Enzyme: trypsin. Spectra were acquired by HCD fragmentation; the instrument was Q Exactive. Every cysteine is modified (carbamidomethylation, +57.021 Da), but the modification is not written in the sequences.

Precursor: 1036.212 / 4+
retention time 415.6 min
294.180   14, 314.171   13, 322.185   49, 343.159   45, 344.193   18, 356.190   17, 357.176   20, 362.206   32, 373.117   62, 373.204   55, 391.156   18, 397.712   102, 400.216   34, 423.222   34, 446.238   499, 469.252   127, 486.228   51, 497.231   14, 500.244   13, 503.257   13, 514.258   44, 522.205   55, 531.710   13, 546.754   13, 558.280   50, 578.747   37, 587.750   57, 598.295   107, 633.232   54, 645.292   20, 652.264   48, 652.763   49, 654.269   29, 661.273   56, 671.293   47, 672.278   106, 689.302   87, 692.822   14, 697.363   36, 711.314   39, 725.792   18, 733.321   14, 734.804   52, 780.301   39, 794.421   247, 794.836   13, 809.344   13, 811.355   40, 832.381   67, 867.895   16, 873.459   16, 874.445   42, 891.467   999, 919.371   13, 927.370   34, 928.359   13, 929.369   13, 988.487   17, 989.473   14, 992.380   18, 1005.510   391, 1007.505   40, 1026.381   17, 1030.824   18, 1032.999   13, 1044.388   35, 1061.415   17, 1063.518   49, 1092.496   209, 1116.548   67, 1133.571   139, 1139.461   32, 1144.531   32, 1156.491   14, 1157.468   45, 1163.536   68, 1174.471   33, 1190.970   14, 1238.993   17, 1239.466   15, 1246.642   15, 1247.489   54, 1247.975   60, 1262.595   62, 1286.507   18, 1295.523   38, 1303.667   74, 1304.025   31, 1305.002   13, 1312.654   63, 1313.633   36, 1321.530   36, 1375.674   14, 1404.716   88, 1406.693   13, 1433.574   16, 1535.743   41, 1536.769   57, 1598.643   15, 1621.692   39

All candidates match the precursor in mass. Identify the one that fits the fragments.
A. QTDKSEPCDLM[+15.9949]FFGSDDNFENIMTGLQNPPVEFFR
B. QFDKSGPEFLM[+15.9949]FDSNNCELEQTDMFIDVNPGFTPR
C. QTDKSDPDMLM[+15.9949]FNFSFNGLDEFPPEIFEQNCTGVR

Best fit: A
Series b and y, matched ions: 23 for A, 2 for B and 0 for C.

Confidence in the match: confident
What each peak is: {"294.180": "int(PPV)", "322.185": "y2", "356.190": "int(LQN)", "357.176": "int(ENI)", "373.117": "int(PCD)", "391.156": "int(NFE)", "397.712": "y6 2+", "400.216": "int(TGLQ)", "423.222": "int(PPVE)", "446.238": "y7 2+", "469.252": "y3", "503.257": "y8 2+", "522.205": "b9-H2O 2+", "558.280": "y9-H2O 2+", "578.747": "b10-H2O 2+", "587.750": "b10 2+", "598.295": "y4", "633.232": "int(PCDLM[+15.9949])", "652.264": "b11-H2O 2+", "652.763": "b11-NH3 2+", "661.273": "b11 2+", "671.293": "b6-H2O", "672.278": "b6-NH3", "689.302": "b6", "697.363": "y5", "725.792": "b12-H2O 2+", "734.804": "b12 2+", "780.301": "int(PCDLM[+15.9949]F)", "794.421": "y6", "873.459": "y7-H2O", "874.445": "y7-NH3", "891.467": "y7", "929.369": "b8-NH3", "988.487": "y8-NH3", "1005.510": "y8", "1044.388": "b9-NH3", "1061.415": "b9", "1116.548": "y9-NH3", "1133.571": "y9", "1156.491": "b10-H2O", "1157.468": "b10-NH3", "1246.642": "y10", "1247.489": "b21 2+", "1295.523": "b22-NH3 2+", "1303.667": "y11", "1304.025": "b22 2+", "1321.530": "b11", "1404.716": "y12", "1535.743": "y13", "1598.643": "b13-NH3"}